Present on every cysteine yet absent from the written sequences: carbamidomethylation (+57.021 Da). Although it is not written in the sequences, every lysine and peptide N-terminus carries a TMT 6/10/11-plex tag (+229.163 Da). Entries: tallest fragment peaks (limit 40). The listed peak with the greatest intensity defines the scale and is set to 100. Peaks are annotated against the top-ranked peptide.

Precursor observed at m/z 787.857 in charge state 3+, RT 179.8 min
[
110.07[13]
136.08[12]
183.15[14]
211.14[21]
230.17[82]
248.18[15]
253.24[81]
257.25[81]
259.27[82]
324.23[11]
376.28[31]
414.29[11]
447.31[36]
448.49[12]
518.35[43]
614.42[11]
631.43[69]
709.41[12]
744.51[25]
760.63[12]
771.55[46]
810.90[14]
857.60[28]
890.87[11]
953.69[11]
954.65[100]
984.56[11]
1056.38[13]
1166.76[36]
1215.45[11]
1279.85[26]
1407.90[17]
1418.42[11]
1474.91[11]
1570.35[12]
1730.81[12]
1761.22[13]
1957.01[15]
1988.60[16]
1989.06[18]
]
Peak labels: {"y_1 +K": 376.28, "y_2 +A": 447.31, "y_3 +A": 518.35, "y_4 +L": 631.43, "y_5 +I": 744.51, "y_6 +L": 857.60, "y_7 +P": 954.65, "b_2 +LA": 414.29, "b_3 +K": 771.55, "b_7": 1166.76, "b_8 +L": 1279.85, "b_9 +Q": 1407.90, "internal-PL-CO": 183.15, "internal-PL": 211.14, "internal-PLI": 324.23, "cleaved tag": 230.17}
Peptide call: LAKPLANLQPLILAAK
Est. probability: 99%
Competing matches: -
Molecular formula: C103[13C]12H200N23[15N]3O25 | Monoisotopic mass: 2360.5492 Da | Bonds covered: 11 of 15 | From protein: non-specific serine/threonine protein kinase (MGAL_10B034159, A0A8B6E2E6) | Protein positions: 505-520 | Taxon: Mytilus galloprovincialis | Order not fixed by the main ion series: L1-A2, P4-N7

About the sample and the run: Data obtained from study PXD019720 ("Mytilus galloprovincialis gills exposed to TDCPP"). Sample organism: Mytilus galloprovincialis. Mediterranean mussels were exposed for 7 and 28 days to seawater (control), an acetone solvent control, or 10 µg/L of the flame retardant TDCPP, and their gill proteomes were compared. Gill protein pools from the six treatments were labelled with TMT 6-plex, with one pool per treatment in each of three multiplexed experiments. Each experiment was split into eight high-pH reversed-phase fractions. Sample conditions: run type: fraction series; material: gills; mixed conditions: control, solvent control (acetone) and TDCPP 10 µg/L at 7 and 28 days; extract: high pH reversed-phase peptide fraction; fraction: fraction 8. Digestion enzyme: trypsin. Data acquired on LTQ Orbitrap Elite.